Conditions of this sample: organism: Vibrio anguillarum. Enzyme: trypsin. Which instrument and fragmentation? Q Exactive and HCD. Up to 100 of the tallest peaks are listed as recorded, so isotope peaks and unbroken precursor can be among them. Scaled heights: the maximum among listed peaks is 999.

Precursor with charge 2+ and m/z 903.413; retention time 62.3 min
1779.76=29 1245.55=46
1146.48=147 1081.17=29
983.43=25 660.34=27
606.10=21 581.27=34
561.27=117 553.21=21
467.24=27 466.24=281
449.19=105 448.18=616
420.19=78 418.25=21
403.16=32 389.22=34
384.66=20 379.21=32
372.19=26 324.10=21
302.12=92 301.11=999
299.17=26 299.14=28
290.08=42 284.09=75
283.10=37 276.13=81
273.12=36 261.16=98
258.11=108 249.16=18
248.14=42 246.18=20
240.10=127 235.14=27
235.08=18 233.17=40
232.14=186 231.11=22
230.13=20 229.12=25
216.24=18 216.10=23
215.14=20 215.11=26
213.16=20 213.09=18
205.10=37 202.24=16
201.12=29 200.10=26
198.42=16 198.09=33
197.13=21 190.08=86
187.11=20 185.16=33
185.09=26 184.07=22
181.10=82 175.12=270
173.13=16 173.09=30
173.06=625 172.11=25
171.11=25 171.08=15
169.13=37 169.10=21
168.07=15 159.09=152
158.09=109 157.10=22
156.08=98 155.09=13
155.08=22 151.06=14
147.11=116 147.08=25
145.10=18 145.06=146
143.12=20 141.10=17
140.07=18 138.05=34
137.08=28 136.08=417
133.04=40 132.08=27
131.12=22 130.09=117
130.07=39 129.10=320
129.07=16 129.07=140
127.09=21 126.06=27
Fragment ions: 133.04 Imm-C(cam), 136.08 Imm-Y, 137.08 Imm-Y isotope, 145.06 a1, 158.09 y1-NH3, 173.06 b1, 175.12 y1, 185.16 internal LV-CO, 201.12 internal ID-CO, 205.10 internal FG, 213.16 internal LV, 215.11 y2-NH3, 229.12 internal ID, 232.14 y2, 233.17 internal FL-CO, 248.14 internal QF-CO, 261.16 internal FL, 273.12 a2, 276.13 internal QF, 283.10 b2-H2O, 284.09 b2-NH3, 290.08 internal C(+57.02)E, 301.11 b2, 302.12 b2 isotope, 324.10 internal YC(+57.02), 379.21 y3, 389.22 internal QFL, 403.16 internal C(+57.02)EI, 420.19 a3, 448.18 b3, 449.19 b3 isotope, 466.24 y4, 467.24 y4 isotope, 561.27 b4, 581.27 y5, 660.34 b5, 983.43 b7, 1146.48 y9, 1245.55 y10
Likeliest peptide: (+43.01)-EQFLVYC(+57.02)EIDSFGR
Confidence: 90%
Other contenders: n/a
Molecular formula: C80H116N20O26S
Theoretical neutral mass: 1804.8090 Da
Intensity explained: 67%
Backbone bonds with an ion: 11 of 13
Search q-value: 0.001
Precursor neutral mass: 1804.811 Da
Order not shown by the fragments: Y6-C7, E8-I9